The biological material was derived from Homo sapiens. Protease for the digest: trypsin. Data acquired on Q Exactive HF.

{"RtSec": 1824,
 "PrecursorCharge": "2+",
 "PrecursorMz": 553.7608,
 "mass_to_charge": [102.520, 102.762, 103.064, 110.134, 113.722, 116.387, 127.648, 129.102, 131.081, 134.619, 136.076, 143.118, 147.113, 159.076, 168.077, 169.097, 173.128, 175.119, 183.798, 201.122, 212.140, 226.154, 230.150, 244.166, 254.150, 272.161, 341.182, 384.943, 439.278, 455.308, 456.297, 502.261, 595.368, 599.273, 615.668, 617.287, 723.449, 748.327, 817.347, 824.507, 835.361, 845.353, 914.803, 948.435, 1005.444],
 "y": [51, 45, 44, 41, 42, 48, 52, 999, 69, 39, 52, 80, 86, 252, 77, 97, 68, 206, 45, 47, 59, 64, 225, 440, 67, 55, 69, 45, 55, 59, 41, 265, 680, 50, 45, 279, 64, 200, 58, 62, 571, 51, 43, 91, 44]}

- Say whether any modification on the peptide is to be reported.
  The answer is no.

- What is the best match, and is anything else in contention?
  #1 TGLSMDGGGSPK | secure, 99%

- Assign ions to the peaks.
  129.102 = y1-H2O, 131.081 = a2, 147.113 = y1, 159.076 = b2, 173.128 = int. LS-CO, 201.122 = int. LS, 226.154 = y2-H2O, 244.166 = y2, 254.150 = b3-H2O, 272.161 = b3, 341.182 = b4-H2O, 502.261 = y6, 599.273 = y7-H2O, 617.287 = y7, 748.327 = y8, 817.347 = y9-H2O, 835.361 = y9, 845.353 = b10-H2O, 948.435 = y10

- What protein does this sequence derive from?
  Sodium/potassium-transporting ATPase subunit gamma (FXYD2, P54710), residues 2 to 13.

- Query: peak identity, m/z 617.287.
  The peak at m/z 617.287 is y7: the last 7 residues (DGGGSPK), charge 1+.